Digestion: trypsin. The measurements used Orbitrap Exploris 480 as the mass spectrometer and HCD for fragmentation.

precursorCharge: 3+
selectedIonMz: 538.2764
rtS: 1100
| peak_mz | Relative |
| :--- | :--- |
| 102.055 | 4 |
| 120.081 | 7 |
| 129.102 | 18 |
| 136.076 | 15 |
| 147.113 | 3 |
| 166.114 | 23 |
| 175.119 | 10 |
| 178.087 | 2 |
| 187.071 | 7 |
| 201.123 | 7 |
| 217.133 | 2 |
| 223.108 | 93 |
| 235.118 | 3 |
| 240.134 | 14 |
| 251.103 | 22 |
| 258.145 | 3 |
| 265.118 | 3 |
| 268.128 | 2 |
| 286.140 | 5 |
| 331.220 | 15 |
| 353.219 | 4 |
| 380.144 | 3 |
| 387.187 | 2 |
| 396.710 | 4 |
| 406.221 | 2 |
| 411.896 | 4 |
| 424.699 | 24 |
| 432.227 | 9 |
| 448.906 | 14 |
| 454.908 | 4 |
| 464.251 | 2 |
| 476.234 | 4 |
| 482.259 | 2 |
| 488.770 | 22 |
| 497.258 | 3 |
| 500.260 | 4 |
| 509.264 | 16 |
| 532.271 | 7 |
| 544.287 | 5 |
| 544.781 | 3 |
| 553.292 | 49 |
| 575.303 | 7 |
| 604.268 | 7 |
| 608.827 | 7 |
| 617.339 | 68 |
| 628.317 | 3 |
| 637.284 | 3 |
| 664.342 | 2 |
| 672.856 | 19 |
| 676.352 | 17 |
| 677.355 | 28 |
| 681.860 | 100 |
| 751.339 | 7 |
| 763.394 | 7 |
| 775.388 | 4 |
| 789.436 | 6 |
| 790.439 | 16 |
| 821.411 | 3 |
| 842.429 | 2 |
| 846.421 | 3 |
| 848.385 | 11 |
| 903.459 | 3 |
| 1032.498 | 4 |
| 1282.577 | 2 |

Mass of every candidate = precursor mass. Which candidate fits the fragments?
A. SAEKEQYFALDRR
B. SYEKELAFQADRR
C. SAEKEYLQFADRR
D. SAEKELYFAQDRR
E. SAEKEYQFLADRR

Answer: B, SYEKELAFQADRR.

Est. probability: 0.99
Explained peaks:
- y(11) 2+, 681.860
- a(2), 223.108
- y(10) 2+, 617.339
- y(9) 2+, 553.292
- y(2) 2+, 166.114
- y(8) 2+, 488.770
- b(2), 251.103
- y(11)-H2O 2+, 672.856
- y(12) 3+, 509.264
- y(2), 331.220
- imm Y, 136.076
- internal-EK-H2O, 240.134
- y(1), 175.119
- y(7) 2+, 432.227
- y(10)-NH3 2+, 608.827
- precursor-H2O 3+, 532.271
- imm F, 120.081
- y(12) 2+, 763.394
- y(9)-H2O 2+, 544.287
- y(4)-NH3, 500.260
- y(11) 3+, 454.908
- imm E, 102.055
- y(10) 3+, 411.896
- y(6)-NH3, 775.388
- y(6) 2+, 396.710
- b(7), 821.411
- y(7)-NH3, 846.421
- y(5)-NH3, 628.317
- b(3), 380.144
- b(5), 637.284
- y(9)-NH3 2+, 544.781
- internal-EK, 258.145
- internal-EKE, 387.187
Probably co-isolated: EGVITVEEAK [z=2] - y(1) 147.113, b(2) 187.071, b(3) 286.140, y(4) 476.234, y(5) 575.303, y(6) 676.352, y(7) 789.436